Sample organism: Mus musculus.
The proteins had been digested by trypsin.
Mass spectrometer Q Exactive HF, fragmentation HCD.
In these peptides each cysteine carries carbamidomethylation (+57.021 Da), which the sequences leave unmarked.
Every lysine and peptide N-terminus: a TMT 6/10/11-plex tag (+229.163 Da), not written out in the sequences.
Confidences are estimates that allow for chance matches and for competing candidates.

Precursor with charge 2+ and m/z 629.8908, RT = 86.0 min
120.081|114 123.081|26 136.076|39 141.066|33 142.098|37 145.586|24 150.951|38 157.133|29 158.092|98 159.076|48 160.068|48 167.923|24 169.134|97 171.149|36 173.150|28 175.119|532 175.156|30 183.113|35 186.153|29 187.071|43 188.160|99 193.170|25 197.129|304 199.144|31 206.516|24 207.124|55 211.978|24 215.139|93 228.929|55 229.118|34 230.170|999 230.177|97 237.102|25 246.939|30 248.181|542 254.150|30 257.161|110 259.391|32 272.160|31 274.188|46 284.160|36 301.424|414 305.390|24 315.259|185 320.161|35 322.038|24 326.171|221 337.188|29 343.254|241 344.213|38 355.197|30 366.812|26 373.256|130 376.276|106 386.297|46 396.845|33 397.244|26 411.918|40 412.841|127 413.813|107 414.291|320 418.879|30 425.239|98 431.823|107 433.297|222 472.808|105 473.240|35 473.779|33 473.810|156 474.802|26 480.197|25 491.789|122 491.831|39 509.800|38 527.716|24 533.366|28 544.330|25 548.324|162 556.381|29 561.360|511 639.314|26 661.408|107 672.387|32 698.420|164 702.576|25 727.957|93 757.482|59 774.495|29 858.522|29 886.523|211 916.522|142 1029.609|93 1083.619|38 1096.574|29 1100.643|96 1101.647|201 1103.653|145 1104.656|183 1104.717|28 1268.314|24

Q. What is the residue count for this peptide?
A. It contains 9 residues.

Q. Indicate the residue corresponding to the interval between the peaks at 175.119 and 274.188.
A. The gap comes to 99.069. The residue that fits is valine (V), residue mass 99.068.

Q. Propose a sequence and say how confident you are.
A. LAFPVEVVR
Probability: 0.99
Other contenders: none

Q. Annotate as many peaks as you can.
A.
Imm-F	120.081
y1-NH3	158.092
y1	175.119
whole tag	230.170
y2-NH3	257.161
y2	274.188
a1	315.259
int(PVE)	326.171
b1	343.254
y3	373.256
a2	386.297
b2	414.291
int(PVEV)	425.239
int(FPVE)	473.240
a3	533.366
b3	561.360
y6	698.420
b5	757.482
b6	886.523
y8	916.522

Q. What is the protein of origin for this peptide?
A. Intraflagellar transport protein 172 homolog (Ift172, Q6VH22), residues 847 to 855.

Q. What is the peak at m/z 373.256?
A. m/z 373.256 is labelled y3, which refers to the last 3 residues (VVR), charge 1+.

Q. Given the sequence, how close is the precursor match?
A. The deviation from the calculated m/z of 629.8897 is +1.8 ppm.

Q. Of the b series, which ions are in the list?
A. b1, b2, b3, b5 and b6.